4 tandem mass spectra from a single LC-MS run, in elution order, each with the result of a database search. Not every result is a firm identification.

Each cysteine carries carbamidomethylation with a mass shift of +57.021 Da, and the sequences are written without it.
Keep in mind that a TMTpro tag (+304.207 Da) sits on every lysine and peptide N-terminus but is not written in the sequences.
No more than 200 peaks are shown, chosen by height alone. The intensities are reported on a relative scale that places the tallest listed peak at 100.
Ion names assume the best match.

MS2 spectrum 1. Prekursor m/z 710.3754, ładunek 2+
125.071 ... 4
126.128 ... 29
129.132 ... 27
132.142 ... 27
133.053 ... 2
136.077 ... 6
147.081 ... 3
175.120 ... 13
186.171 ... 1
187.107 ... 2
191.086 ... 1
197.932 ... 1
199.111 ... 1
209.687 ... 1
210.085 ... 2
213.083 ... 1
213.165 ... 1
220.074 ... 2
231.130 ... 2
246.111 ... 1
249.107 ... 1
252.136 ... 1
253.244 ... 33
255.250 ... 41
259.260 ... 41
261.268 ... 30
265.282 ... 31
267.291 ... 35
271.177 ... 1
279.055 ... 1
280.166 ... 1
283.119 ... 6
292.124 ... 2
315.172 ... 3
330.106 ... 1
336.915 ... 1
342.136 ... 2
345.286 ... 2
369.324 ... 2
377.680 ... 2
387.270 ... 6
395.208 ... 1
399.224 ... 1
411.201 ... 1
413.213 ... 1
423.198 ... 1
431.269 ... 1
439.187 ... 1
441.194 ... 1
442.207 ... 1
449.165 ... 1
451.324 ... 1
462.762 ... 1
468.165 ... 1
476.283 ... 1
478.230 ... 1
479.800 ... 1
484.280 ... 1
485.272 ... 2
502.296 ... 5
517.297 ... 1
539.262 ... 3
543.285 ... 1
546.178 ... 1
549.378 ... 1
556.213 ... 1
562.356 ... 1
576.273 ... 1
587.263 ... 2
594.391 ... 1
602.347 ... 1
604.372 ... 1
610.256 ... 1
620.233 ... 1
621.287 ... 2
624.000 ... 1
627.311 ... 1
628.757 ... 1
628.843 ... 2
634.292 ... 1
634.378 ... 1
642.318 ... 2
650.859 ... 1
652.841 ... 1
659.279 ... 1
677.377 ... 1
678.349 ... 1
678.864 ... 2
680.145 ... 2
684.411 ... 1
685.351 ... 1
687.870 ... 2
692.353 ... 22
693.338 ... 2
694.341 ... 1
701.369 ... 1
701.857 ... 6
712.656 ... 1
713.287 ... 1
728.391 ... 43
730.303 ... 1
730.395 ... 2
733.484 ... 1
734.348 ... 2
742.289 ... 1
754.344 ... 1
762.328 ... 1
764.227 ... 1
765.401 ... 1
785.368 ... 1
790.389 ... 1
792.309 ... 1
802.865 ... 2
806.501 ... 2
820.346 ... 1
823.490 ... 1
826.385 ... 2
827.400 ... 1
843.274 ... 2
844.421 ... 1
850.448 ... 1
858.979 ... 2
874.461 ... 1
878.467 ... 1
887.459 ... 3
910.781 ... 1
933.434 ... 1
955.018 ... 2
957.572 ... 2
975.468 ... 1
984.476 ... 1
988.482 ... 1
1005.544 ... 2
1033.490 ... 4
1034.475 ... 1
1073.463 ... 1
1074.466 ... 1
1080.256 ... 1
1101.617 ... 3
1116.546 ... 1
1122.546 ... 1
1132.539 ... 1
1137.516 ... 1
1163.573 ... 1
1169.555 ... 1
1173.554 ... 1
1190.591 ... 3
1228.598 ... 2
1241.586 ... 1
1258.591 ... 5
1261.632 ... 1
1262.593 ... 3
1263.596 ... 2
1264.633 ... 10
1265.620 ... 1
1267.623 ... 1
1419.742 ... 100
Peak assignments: 175.120 (y1 +R); 387.270 (y3 +VI); 502.296 (y4 +D); 728.391 (y6 +PE); 476.283 (b2 +NG); 692.353 (b4 +TD); 1033.490 (b7 +PED); 1132.539 (b8 +V); 271.177 (y2-NH3); 484.280 (y4-H2O); 485.272 (y4-NH3); 826.385 (y7-NH3); 413.213 (y7-H2O^2+); 984.476 (y9-NH3); 1228.598 (b9-NH3); 701.369 (prec-H2O^2+); 701.857 (prec-NH3^2+); 1419.742 (prec); 126.128 (reporter); 129.132 (reporter); 132.142 (reporter)
Possible sequences: {"NGTDPEDVIR": "99%"}
Calculated monoisotopic mass: 1418.7326 Da
Precursor mass error: +2.6 ppm
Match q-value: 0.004
Order not shown by the fragments: N1-G2, T3-D4, P5-E6

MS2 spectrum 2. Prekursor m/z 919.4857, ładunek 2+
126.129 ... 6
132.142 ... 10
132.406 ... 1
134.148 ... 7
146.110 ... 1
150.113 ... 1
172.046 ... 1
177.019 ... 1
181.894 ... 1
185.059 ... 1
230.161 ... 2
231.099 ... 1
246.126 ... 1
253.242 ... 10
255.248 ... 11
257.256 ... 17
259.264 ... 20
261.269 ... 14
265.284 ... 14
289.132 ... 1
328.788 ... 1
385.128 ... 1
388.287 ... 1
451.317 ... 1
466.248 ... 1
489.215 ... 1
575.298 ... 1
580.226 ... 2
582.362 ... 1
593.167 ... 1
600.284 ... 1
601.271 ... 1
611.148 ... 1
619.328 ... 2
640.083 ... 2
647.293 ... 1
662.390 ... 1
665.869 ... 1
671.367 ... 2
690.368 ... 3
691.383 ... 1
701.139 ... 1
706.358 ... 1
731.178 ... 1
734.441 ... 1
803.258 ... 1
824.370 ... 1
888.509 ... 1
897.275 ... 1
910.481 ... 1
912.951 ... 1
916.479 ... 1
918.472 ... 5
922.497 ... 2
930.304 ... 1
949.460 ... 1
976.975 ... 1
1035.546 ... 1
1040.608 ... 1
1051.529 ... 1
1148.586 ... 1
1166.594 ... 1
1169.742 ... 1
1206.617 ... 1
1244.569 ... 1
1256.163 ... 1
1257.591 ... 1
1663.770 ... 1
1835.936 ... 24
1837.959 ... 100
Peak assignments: 451.317 (y1 +K); 582.362 (y2 +M); 922.497 (y5 +PQD); 1051.529 (y6 +E); 1148.586 (y7 +P); 619.328 (b3 +QGE); 690.368 (b4 +A); 916.479 (b6 +PE); 910.481 (prec-H2O^2+); 1837.959 (prec); 126.129 (reporter); 132.142 (reporter); 134.148 (reporter)
Possible sequences: {"QGEAPEPQDMK": "70%"}

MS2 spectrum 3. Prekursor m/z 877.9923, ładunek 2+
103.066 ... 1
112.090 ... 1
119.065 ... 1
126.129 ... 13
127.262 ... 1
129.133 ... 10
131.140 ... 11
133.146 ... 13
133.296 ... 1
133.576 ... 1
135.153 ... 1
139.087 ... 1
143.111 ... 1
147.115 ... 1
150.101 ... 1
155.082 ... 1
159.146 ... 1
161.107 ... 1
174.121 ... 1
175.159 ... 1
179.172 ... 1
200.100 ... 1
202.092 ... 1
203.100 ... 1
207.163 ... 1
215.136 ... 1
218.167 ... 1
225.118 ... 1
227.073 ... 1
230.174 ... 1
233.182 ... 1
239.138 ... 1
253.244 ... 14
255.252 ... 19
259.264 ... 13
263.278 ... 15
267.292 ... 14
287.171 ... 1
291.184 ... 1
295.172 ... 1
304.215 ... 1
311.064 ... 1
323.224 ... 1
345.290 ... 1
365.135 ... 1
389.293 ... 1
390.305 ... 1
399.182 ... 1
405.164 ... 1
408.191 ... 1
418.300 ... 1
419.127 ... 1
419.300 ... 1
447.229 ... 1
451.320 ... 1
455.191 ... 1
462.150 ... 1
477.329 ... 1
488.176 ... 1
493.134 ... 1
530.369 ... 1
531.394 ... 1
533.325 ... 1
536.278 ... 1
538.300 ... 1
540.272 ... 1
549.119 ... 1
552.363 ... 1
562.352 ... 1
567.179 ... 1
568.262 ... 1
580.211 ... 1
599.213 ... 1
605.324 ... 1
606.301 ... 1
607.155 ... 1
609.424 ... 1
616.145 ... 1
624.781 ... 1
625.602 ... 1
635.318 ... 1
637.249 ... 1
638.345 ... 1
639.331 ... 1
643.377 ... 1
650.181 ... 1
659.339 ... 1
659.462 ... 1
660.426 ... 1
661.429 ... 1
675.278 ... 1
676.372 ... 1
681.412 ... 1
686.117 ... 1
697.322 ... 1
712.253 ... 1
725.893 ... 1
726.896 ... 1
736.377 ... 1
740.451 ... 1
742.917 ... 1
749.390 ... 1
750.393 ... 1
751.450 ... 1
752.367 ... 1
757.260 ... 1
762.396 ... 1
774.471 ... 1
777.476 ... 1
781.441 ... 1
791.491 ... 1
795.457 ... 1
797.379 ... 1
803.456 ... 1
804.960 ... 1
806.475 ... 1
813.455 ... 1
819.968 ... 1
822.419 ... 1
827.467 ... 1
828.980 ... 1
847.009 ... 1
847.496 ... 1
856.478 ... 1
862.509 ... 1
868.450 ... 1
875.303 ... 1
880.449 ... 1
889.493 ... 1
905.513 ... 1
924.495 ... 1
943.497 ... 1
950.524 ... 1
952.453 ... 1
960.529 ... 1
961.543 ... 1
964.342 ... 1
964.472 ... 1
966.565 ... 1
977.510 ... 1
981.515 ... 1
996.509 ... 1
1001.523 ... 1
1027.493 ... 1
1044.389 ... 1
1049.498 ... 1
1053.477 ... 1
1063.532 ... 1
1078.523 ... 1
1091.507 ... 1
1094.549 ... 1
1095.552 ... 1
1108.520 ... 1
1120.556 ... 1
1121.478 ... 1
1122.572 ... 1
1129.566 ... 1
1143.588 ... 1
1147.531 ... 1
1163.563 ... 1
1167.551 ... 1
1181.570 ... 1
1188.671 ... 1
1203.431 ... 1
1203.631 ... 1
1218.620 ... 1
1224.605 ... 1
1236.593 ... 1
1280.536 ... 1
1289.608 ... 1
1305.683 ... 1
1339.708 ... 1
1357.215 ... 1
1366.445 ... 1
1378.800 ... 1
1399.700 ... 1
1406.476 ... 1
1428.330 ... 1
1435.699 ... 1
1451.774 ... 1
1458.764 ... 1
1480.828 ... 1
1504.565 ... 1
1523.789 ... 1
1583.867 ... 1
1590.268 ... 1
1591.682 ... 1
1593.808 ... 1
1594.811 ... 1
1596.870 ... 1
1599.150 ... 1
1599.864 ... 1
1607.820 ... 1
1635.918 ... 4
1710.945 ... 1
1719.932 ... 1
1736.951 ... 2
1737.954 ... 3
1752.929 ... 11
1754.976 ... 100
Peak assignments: 552.363 (y2 +KT); 681.412 (y3 +E); 795.457 (y4 +N); 924.495 (y5 +E); 981.515 (y6 +G); 1095.552 (y7 +N); 1224.605 (y8 +E); 418.300 (b1 +I); 660.426 (b3 +IE); 774.471 (b4 +N); 960.529 (b6 +GE); 1203.631 (b8 +NE); 1635.918 (b9 +K); 964.472 (y6-NH3); 1078.523 (y7-NH3); 943.497 (b6-NH3); 390.305 (a1); 1754.976 (prec); 126.129 (reporter); 129.133 (reporter); 131.140 (reporter); 133.146 (reporter); 135.153 (reporter); 419.300 (b1 iso1); 661.429 (b3 iso1)
Possible sequences: {"IIENGENEKT": "60%"}

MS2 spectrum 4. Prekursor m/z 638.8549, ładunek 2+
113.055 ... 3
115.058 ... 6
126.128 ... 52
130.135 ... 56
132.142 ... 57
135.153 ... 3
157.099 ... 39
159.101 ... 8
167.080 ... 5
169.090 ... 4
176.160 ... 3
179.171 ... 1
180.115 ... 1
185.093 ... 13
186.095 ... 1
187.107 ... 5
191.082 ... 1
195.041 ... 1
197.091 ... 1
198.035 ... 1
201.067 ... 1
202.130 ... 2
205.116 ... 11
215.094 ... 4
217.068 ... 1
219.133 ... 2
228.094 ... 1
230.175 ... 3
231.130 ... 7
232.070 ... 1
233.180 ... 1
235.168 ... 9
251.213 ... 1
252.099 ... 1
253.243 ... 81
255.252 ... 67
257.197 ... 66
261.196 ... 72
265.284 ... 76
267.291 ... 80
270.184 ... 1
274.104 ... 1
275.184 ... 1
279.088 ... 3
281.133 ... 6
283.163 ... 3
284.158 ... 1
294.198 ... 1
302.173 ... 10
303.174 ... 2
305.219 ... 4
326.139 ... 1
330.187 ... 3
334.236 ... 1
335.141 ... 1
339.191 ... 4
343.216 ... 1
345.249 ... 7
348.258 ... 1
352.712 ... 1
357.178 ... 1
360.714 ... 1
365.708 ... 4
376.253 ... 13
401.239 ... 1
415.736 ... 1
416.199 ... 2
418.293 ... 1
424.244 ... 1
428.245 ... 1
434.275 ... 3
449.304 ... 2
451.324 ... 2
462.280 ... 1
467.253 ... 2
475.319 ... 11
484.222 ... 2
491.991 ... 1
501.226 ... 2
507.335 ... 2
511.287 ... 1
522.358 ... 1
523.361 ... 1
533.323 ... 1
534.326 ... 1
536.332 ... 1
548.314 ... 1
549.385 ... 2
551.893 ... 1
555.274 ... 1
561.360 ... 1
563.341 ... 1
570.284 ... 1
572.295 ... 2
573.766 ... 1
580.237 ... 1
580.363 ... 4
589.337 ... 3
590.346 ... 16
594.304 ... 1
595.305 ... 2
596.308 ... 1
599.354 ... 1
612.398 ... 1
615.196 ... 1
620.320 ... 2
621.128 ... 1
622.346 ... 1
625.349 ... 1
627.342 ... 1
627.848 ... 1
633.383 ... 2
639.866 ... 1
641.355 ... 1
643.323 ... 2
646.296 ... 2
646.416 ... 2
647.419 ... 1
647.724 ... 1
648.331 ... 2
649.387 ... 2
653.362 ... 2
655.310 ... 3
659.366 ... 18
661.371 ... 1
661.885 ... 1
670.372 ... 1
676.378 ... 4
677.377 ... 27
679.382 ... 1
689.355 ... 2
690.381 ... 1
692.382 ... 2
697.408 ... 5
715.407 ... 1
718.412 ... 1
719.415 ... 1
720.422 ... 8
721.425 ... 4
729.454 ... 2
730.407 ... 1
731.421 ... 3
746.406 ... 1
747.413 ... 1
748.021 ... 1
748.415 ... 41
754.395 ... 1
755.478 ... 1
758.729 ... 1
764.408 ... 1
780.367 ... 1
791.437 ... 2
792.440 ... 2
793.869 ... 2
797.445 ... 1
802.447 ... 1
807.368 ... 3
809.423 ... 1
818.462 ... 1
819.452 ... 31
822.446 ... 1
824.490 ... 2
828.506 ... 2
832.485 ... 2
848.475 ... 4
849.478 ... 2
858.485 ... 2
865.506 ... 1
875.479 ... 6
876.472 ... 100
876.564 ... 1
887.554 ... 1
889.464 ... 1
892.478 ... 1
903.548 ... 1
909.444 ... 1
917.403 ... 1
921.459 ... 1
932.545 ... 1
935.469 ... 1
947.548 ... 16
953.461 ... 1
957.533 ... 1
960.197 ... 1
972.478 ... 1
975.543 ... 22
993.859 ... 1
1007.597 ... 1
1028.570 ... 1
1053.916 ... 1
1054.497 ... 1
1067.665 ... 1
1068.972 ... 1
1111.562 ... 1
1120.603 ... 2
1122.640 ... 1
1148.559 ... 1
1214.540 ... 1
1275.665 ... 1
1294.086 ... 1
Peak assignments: 205.116 (y2 +SV); 302.173 (y3 +P); 401.239 (y4 +V); 376.253 (b1 +A); 475.319 (b2 +V); 590.346 (b3 +N[Deamidated]); 677.377 (b4 +S); 748.415 (b5 +A); 819.452 (b6 +A); 876.472 (b7 +G); 975.543 (b8 +V); 187.107 (y2-H2O); 284.158 (y3-H2O); 511.287 (y6-H2O); 659.366 (b4-H2O); 730.407 (b5-H2O); 957.533 (b8-H2O); 348.258 (a1); 649.387 (a4); 720.422 (a5); 848.475 (a7); 947.548 (a8); 274.104 (int N[Deamidated]SA); 126.128 (reporter); 130.135 (reporter); 132.142 (reporter); 135.153 (reporter); 303.174 (y3 iso1); 721.425 (a5 iso1); 849.478 (a7 iso1)
Possible sequences: {"AVN[Deamidated]SAAGVPSV": "99%"}
Calculated monoisotopic mass: 1275.6995 Da
Precursor mass error: -3.3 ppm
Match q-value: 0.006
Order not shown by the fragments: S10-V11

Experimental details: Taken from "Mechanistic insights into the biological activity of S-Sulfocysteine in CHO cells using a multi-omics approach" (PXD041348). In terms of species, the sample is from Cricetulus griseus. The sample: run type: fraction series; strain: CHO-K1 GS; material: cells; extract: tryptic peptides, high pH reversed-phase fraction; fraction: fraction 1. Proteins were subjected to digestion with trypsin. MS instrument: timsTOF Pro.